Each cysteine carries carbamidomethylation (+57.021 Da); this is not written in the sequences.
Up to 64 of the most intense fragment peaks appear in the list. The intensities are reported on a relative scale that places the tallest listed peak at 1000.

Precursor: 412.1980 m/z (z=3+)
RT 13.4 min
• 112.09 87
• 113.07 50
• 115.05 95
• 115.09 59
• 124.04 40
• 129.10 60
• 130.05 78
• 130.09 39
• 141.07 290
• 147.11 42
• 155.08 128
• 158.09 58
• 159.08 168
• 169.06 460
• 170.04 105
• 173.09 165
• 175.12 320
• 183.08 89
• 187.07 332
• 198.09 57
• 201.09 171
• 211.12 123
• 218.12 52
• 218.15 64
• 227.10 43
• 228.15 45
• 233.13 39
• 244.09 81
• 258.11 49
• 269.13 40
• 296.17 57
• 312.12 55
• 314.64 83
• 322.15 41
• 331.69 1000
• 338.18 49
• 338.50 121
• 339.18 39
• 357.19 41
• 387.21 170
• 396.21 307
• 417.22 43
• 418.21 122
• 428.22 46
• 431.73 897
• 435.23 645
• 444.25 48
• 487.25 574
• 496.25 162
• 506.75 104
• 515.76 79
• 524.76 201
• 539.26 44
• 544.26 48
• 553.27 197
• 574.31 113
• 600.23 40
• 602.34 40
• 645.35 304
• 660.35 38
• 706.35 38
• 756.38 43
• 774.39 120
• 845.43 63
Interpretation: EGGEAEARPYR
P(correct): 0.99
PTMs: none
Monoisotopic mass: 1233.5738 Da
Mass error: -1.3 ppm
Share of listed intensity explained: 79%
Cleavages seen: 10 of 10
Neutral mass: 1233.572 Da
Order taken from the database: none
Assignments:
• 112.09 87 immonium R-17
• 113.07 50 n/a
• 115.05 95 GG internal
• 115.09 59 n/a
• 124.04 40 n/a
• 129.10 60 n/a
• 130.05 78 n/a
• 130.09 39 n/a
• 141.07 290 n/a
• 147.11 42 n/a
• 155.08 128 n/a
• 158.09 58 y1-17
• 159.08 168 a2
• 169.06 460 b2-18
• 170.04 105 n/a
• 173.09 165 EA-28 internal
• 175.12 320 y1
• 183.08 89 EA-18 internal
• 187.07 332 b2
• 198.09 57 n/a
• 201.09 171 EA internal
• 211.12 123 n/a
• 218.12 52 y3^2
• 218.15 64 n/a
• 227.10 43 n/a
• 228.15 45 AR internal
• 233.13 39 n/a
• 244.09 81 b3
• 258.11 49 GEA internal
• 269.13 40 n/a
• 296.17 57 y4^2
• 312.12 55 n/a
• 314.64 83 n/a
• 322.15 41 n/a
• 331.69 1000 y5^2
• 338.18 49 y2
• 338.50 121 n/a
• 339.18 39 EAR-18 internal
• 357.19 41 EAR internal
• 387.21 170 y6-18^2
• 396.21 307 y6^2
• 417.22 43 y3-18
• 418.21 122 y3-17
• 428.22 46 AEAR internal
• 431.73 897 y7^2
• 435.23 645 y3
• 444.25 48 n/a
• 487.25 574 y8-18^2
• 496.25 162 y8^2
• 506.75 104 n/a
• 515.76 79 y9-18^2
• 524.76 201 y9^2
• 539.26 44 n/a
• 544.26 48 y10-18^2
• 553.27 197 y10^2
• 574.31 113 y4-17
• 600.23 40 n/a
• 602.34 40 n/a
• 645.35 304 y5-17
• 660.35 38 n/a
• 706.35 38 n/a
• 756.38 43 n/a
• 774.39 120 y6-17
• 845.43 63 y7-17

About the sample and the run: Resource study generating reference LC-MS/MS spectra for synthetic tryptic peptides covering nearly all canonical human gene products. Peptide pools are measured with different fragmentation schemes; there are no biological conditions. Method used for fragmentation: HCD. Source: synthetic peptides.